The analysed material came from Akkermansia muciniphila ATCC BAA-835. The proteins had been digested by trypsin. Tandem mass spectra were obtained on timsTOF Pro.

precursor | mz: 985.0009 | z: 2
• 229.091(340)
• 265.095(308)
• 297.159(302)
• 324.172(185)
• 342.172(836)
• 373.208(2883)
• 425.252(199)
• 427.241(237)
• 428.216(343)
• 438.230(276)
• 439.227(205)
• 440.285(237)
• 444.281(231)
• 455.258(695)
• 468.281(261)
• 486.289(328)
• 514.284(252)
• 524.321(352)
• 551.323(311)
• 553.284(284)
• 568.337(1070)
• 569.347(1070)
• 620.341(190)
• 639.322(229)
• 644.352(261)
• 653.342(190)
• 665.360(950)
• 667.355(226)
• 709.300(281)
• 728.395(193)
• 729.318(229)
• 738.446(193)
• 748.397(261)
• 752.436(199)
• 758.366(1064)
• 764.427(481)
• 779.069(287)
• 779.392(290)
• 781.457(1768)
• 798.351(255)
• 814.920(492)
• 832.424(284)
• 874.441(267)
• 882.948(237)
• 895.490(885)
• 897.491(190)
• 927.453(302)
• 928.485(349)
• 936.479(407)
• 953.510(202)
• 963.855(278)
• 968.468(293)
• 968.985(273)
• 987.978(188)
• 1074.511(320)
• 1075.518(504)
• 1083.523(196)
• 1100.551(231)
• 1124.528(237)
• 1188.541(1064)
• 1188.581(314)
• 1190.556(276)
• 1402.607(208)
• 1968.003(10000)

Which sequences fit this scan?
{"GGNLLLNVNPM(+15.99)ADGTIPEK": 0.99}

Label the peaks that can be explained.
229.091 -> b3, 324.172 -> b4-H2O, 342.172 -> b4, 373.208 -> y3, 438.230 -> b5-NH3, 440.285 -> internal-LLNV, 455.258 -> b5, 468.281 -> y4-H2O, 486.289 -> y4, 551.323 -> b6-NH3, 568.337 -> b6, 644.352 -> y6, 665.360 -> b7-NH3, 764.427 -> b8-NH3, 781.457 -> b8, 895.490 -> b9, 1074.511 -> y10, 1188.541 -> y11

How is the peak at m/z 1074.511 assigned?
The peak at m/z 1074.511 is the ion y10, which here means the last 10 residues (PMADGTIPEK), charge 1+.